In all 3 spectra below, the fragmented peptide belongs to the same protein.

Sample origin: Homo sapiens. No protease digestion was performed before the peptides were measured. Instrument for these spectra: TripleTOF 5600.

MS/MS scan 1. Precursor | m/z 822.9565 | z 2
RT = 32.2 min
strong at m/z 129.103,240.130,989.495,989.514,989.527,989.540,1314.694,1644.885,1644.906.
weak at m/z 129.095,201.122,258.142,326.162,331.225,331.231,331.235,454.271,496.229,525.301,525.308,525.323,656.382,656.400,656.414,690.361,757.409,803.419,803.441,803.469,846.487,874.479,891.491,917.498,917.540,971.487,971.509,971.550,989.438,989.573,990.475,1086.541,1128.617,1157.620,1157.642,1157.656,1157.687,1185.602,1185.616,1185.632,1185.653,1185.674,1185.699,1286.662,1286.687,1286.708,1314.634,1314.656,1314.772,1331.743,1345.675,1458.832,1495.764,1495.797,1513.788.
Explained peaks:
y3+	331.235
PVEK internal	454.271
PVEKA internal	525.301
y6+	656.400
b14++	757.409
a8+	846.487
b8+	874.479
b9-H2O+	971.487
b9+	989.514
b10+	1086.541
a11+	1157.642
b11+	1185.632
a12+	1286.687
b12+	1314.656
y13+	1458.832
b14-H2O+	1495.797
b14+	1513.788
parent+	1644.906
Ranked matches:
1. ADLFRGTLDPVEKAL - 99%

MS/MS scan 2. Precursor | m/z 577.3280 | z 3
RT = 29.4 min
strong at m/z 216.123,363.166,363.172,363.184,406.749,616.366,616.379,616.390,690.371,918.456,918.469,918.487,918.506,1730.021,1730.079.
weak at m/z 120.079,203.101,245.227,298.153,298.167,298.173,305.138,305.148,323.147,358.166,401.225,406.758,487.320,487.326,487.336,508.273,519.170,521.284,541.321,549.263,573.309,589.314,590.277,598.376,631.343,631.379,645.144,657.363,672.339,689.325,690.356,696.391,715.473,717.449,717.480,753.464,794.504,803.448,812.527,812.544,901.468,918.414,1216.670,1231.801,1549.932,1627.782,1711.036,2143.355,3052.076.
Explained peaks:
immonium F	120.079
b3-H2O+	358.166
y7++	406.749
y4+	487.336
b9++	508.273
b5+	589.314
y5-H2O+	598.376
y5+	616.379
b6-H2O+	672.339
b6+	690.356
y6+	715.473
y7-H2O+	794.504
b7+	803.448
y7+	812.527
b8-NH3+	901.468
b8+	918.469
Ranked matches:
1. DLFRGTLDPVEKALR - 99%

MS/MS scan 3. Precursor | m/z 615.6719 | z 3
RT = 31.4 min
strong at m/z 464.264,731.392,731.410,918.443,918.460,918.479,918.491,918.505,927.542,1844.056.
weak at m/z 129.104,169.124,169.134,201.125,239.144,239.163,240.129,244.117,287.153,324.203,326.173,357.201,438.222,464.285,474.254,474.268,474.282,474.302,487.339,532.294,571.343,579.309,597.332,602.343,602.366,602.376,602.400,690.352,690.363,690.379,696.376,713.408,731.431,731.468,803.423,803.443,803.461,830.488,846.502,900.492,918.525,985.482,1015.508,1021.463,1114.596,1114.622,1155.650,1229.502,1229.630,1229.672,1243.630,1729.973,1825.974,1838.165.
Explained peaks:
a2+	201.125
LDP internal	326.173
y6-H2O++	357.201
y8++	464.264
y4+	474.268
LFRG internal	474.282
b4+	532.294
y5+	602.366
b6+	690.352
y6-H2O+	713.408
y6+	731.410
b7+	803.443
y7+	830.488
b8-H2O+	900.492
b8+	918.460
y8+	927.542
b9+	1015.508
b10+	1114.596
y10+	1155.650
b11+	1243.630
y15+	1729.973
Ranked matches:
1. DLFRGTLDPVEKALRD - 99%

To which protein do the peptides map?
Heat shock cognate 71 kDa protein (HSPA8, P11142).

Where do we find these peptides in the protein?
ADLFRGTLDPVEKAL (307-321), DLFRGTLDPVEKALR (308-322), DLFRGTLDPVEKALRD (308-323).

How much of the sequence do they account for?
Covered residues: 17/646 (3%).